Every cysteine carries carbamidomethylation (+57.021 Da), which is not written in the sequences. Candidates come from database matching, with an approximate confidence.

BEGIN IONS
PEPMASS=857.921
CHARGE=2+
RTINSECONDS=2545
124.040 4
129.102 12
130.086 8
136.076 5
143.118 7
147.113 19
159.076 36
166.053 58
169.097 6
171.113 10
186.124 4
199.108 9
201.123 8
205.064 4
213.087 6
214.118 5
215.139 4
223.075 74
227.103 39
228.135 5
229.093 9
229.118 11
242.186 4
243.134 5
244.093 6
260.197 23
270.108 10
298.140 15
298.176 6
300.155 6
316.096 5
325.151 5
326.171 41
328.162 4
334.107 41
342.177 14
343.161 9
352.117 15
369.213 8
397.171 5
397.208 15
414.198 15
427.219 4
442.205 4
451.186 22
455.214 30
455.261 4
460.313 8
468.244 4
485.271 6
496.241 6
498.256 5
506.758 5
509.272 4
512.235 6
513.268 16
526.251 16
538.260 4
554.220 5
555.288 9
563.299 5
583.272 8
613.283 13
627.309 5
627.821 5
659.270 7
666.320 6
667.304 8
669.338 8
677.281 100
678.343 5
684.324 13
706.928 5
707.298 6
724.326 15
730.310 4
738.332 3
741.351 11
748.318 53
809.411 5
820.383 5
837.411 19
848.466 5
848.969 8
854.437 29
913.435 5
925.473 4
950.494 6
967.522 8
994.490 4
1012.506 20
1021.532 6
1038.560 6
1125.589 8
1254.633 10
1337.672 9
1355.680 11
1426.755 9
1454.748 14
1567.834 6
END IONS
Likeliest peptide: AVENVNNIIAPEVEGM[Oxidation]
Probability: 99%
PTMs: oxidation on M16
Formula: C72H119N19O27S
Monoisotopic mass: 1713.8244 Da
Source protein: Enolase (eno, A3DBQ5)
Residues: 70-85
Species: Acetivibrio thermocellus
Measured neutral mass: 1713.827 Da
Peptide ends: one end was not made by the enzyme
Residues the ladder does not order: A1-V2, P11-E12
Assigned peaks: 143.12 a2; 159.08 y2-64; 166.05 y1; 169.10 internal AP; 171.11 b2; 186.12 internal NV-28; 199.11 internal PE-28; 201.12 internal VE-28; 205.06 y2-18; 214.12 internal NV; 223.08 y2; 227.10 internal PE; 228.14 internal NI; 229.09 internal NN; 229.12 internal VE; 244.09 internal EN; 298.14 internal APE; 300.16 b3; 325.15 internal VEN-18; 326.17 internal PEV; 328.16 internal NVN; 334.11 y3-18; 342.18 internal NNI; 343.16 internal VEN; 352.12 y3; 397.17 b4-17; 397.21 internal APEV; 414.20 b4; 442.21 internal NVNN; 451.19 y4; 455.21 internal PEVE; 455.26 internal NNII; 485.27 a5; 496.24 b5-17; 512.24 internal PEVEG; 513.27 b5; 613.28 y6-64; 627.31 b6; 659.27 y6-18; 677.28 y6; 684.32 y7-64; 724.33 b7-17; 730.31 y7-18; 741.35 b7; 748.32 y7; 837.41 b8-17; 854.44 b8; 950.49 b9-17; 967.52 b9; 1021.53 b10-17; 1038.56 b10

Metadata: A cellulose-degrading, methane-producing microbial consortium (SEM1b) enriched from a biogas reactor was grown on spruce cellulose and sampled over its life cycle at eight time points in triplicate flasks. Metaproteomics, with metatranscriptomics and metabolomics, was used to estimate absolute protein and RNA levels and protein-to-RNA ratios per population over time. Sample conditions: organism: SEM1b microbial consortium (Ruminiclostridium thermocellum, Coprothermobacter proteolyticus, Methanothermobacter thermautotrophicus and others); material: cells from culture; medium: spruce cellulose medium; time: 38 h. Proteolysis was carried out with trypsin. Acquired on Q Exactive with HCD.